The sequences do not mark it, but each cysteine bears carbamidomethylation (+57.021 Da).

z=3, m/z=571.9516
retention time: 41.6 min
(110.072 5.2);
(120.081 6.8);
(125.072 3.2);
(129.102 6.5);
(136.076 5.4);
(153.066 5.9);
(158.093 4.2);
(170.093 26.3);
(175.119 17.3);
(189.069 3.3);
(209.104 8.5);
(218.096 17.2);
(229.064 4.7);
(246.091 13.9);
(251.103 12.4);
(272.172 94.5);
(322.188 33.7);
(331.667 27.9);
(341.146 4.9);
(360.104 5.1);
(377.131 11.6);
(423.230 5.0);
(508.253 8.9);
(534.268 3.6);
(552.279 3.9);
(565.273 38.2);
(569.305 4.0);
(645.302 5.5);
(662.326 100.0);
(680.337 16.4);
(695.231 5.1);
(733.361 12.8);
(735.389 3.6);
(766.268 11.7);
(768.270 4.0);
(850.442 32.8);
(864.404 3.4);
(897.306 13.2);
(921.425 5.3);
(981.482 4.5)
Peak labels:
175.119	y1 +R
508.253	y4 +GEF
565.273	y5 +G
662.326	y6 +P
331.667	y6^2
733.361	y7 +A
864.404	y8 +M
921.425	y9 +G
209.104	b2 +AH
322.188	b3 +I
552.279	b5 +TE
680.337	b6 +Q
850.442	b8 +LG
981.482	b9 +M
158.093	y1-NH3
645.302	y6-NH3
534.268	b5-H2O
189.069	int GM
341.146	int PGGE
110.072	H immonium
120.081	F immonium
Putative IDs:
- AHITEQLGMAPGGEFR (prob. 99%)
Elemental formula: C74H116N22O23S | Calculated monoisotopic mass: 1712.8304 Da | Explained intensity: 58%

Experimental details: The material is from Homo sapiens. Fragment ions were generated by HCD.